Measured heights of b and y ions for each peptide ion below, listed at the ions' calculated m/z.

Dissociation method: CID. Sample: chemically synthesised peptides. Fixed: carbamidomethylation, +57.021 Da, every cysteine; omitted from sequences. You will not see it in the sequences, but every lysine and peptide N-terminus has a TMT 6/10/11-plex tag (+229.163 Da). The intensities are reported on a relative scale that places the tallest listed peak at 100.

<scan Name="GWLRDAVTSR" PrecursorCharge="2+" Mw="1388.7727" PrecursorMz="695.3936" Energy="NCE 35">
<mz_values>262.151 287.192 363.199 429.245 462.267 473.271 514.298 533.304 552.301 564.822 586.355 608.338 648.331 742.456 804.432 857.483 928.520 1027.589 1128.636 1215.668</mz_values>
<intensity_values>2.0 2.0 2.0 6.0 1.0 6.0 1.0 100.0 4.0 6.0 5.0 18.0 17.0 11.0 3.0 73.0 3.0 3.0 2.0 9.0</intensity_values>
<label>"y2" "b1" "y3" "b5^2+" "y4" "b2" "b7^2+" "y5" "y9^2+" "b8^2+" "b3" "b9^2+" "y6" "b4" "y7" "b5" "b6" "b7" "b8" "b9"</label>
</scan>

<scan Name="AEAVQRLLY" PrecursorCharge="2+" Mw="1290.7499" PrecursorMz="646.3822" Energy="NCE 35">
<mz_values>295.165 301.207 430.250 442.761 499.303 501.287 555.845 564.350 600.355 692.409 728.414 791.477 862.515 884.515 991.557 997.599 1110.683</mz_values>
<intensity_values>4.0 12.0 27.0 61.0 45.0 27.0 73.0 100.0 46.0 8.0 18.0 11.0 39.0 1.0 24.0 2.0 1.0</intensity_values>
<label>"y2" "b1" "b2" "b6^2+" "b7^2+" "b3" "b8^2+" "y4" "b4" "y5" "b5" "y6" "y7" "b6" "y8" "b7" "b8"</label>
</scan>

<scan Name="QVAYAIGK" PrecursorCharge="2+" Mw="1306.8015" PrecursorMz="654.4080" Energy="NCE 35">
<mz_values>309.213 358.229 376.276 426.263 433.297 457.297 475.797 528.334 546.381 617.418 691.398 762.435 780.482 851.519 875.519 932.540 950.587</mz_values>
<intensity_values>1.0 57.0 14.0 5.0 69.0 48.0 9.0 79.0 100.0 73.0 48.0 65.0 57.0 82.0 35.0 20.0 61.0</intensity_values>
<label>"y4^2+" "b1" "y1" "y6^2+" "y2" "b2" "y7^2+" "b3" "y3" "y4" "b4" "b5" "y5" "y6" "b6" "b7" "y7"</label>
</scan>